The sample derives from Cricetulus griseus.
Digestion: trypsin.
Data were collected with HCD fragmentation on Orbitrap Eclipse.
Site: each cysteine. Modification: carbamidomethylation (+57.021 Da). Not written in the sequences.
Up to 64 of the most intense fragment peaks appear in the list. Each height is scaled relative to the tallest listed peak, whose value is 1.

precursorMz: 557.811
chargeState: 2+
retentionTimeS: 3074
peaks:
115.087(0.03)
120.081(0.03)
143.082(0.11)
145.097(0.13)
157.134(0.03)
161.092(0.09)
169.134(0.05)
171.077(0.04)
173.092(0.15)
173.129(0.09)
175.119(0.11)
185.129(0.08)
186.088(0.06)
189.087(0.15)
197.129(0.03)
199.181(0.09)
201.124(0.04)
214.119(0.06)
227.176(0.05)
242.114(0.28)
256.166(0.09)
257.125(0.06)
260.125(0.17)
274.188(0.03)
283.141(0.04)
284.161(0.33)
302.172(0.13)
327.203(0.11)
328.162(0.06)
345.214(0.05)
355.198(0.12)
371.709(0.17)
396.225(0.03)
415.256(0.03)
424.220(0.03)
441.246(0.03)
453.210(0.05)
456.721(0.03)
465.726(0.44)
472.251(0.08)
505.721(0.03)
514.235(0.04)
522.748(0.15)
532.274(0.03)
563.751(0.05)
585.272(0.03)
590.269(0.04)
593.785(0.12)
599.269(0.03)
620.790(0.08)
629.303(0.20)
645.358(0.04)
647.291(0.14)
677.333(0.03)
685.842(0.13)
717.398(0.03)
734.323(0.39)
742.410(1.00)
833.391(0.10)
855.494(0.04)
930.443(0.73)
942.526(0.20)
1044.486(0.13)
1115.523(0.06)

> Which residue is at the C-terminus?
R (arginine).

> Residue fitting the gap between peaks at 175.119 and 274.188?
Gap 99.069: valine (V), residue mass 99.068.

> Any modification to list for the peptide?
No, none.

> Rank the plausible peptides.
1. TASIPLEEVR [99%]

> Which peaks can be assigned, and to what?
175.119 y1, 274.188 y2, 532.274 y4, 645.358 y5, 742.410 y6, 371.709 y6^2+, 855.494 y7, 942.526 y8, 173.092 b2, 260.125 b3, 242.114 b3-18, 355.198 b4-18, 145.097 a2
Looks chimeric with: TSILAAANPVSGHYDR, 3+, precursor 557.96. Ions: 189.087 b2, 302.172 b3, 415.256 b4, 453.210 y3, 590.269 y4, 647.291 y5, 734.323 y6, 833.391 y7, 930.443 y8, 1044.486 y9, 1115.523 y10